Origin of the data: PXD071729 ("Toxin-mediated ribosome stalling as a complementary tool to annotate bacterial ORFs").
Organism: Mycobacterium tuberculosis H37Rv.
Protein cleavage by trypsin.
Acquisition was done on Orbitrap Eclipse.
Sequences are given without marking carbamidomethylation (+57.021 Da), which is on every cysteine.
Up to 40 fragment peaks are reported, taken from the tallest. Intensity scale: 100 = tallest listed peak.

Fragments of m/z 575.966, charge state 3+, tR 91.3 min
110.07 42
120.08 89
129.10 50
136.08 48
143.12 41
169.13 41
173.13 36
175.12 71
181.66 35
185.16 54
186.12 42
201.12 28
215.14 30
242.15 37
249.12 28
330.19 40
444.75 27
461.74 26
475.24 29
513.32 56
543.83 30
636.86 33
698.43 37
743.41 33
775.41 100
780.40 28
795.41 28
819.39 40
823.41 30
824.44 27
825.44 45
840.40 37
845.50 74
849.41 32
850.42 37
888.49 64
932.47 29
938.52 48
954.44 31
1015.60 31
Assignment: EFLEGYVIGQDTAKR (low)
Identified fragments:
110.07 42 none
120.08 89 imm(F)
129.10 50 none
136.08 48 imm(Y)
143.12 41 none
169.13 41 none
173.13 36 none
175.12 71 y1
181.66 35 none
185.16 54 none
186.12 42 none
201.12 28 none
215.14 30 none
242.15 37 none
249.12 28 a2
330.19 40 none
444.75 27 y8++
461.74 26 none
475.24 29 none
513.32 56 none
543.83 30 none
636.86 33 none
698.43 37 none
743.41 33 none
775.41 100 y7
780.40 28 none
795.41 28 none
819.39 40 none
823.41 30 none
824.44 27 none
825.44 45 none
840.40 37 none
845.50 74 none
849.41 32 none
850.42 37 none
888.49 64 y8
932.47 29 none
938.52 48 none
954.44 31 none
1015.60 31 none